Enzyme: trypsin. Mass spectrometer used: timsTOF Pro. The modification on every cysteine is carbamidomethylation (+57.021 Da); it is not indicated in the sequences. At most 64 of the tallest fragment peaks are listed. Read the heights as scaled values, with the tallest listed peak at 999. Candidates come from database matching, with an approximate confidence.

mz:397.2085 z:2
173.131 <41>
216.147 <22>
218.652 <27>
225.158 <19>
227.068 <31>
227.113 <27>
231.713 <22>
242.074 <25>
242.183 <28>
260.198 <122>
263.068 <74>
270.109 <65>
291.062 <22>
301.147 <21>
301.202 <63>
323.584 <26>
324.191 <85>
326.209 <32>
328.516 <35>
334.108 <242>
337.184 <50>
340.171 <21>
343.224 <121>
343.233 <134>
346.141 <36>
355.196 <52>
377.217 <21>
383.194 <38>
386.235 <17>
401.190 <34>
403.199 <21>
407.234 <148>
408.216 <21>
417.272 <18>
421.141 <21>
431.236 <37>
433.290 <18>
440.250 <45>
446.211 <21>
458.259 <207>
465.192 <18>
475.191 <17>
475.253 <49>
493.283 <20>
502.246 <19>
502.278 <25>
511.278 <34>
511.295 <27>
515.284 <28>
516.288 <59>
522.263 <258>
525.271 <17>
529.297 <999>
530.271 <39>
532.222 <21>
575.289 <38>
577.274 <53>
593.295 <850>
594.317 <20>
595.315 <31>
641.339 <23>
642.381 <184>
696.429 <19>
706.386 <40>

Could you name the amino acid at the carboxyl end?
That is lysine (K).

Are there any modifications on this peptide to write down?
Yes. To report: oxidation on M5.

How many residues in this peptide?
Length: 7 residues.

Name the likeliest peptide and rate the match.
SLADM[Oxidation]LK
Match probability: 0.99

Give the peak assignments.
173.131 is a2 | 260.198 is y2 | 334.108 is internal ADM[Oxidation] | 343.233 is y3-CH4SO | 407.234 is y3 | 458.259 is y4-CH4SO | 522.263 is y4 | 529.297 is y5-CH4SO | 575.289 is y5-H2O | 593.295 is y5 | 642.381 is y6-CH4SO | 706.386 is y6

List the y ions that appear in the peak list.
y2, y3, y4, y5 and y6.

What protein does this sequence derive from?
DNA-directed RNA polymerase subunit beta' (rpoC, Q9AAU1), residues 328 to 334.

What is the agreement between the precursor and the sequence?
The computed m/z is 397.2098; the error is therefore -3.4 ppm.